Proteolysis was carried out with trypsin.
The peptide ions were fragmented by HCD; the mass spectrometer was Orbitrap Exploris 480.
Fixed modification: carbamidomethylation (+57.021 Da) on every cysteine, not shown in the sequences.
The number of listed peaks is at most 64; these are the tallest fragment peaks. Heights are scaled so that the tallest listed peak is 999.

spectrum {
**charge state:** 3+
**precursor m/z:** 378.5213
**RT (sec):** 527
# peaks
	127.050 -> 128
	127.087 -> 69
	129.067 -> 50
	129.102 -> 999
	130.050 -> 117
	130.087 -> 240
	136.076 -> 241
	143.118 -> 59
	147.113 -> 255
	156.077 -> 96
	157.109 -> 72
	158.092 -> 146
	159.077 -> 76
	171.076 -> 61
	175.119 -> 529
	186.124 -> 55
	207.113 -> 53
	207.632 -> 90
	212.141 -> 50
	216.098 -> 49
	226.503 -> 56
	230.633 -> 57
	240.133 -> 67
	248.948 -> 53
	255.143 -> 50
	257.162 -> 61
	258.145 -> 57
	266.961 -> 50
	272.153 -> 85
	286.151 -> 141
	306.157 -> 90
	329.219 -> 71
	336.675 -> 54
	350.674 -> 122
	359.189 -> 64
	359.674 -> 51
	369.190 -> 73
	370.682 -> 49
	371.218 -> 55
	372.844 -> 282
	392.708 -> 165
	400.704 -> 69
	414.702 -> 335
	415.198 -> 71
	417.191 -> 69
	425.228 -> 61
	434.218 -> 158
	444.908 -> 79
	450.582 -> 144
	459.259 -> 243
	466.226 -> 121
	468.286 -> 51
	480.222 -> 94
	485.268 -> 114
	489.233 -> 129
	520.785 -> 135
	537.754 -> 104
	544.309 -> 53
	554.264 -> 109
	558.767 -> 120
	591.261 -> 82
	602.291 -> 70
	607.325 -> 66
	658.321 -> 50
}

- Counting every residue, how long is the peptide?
  Number of residues: 8.

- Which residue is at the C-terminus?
  R (arginine).

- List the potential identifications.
  RREEEQMR, probability 0.99

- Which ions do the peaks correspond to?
  m/z 157.109: b2++
m/z 158.092: y1-NH3
m/z 175.119: y1
m/z 286.151: b4++
m/z 306.157: y2
m/z 350.674: b5++
m/z 372.844: prec-NH3+++
m/z 414.702: b6++
m/z 417.191: y3-NH3
m/z 425.228: b3-NH3
m/z 434.218: y3
m/z 480.222: b7++
m/z 489.233: y7++
m/z 554.264: b4-NH3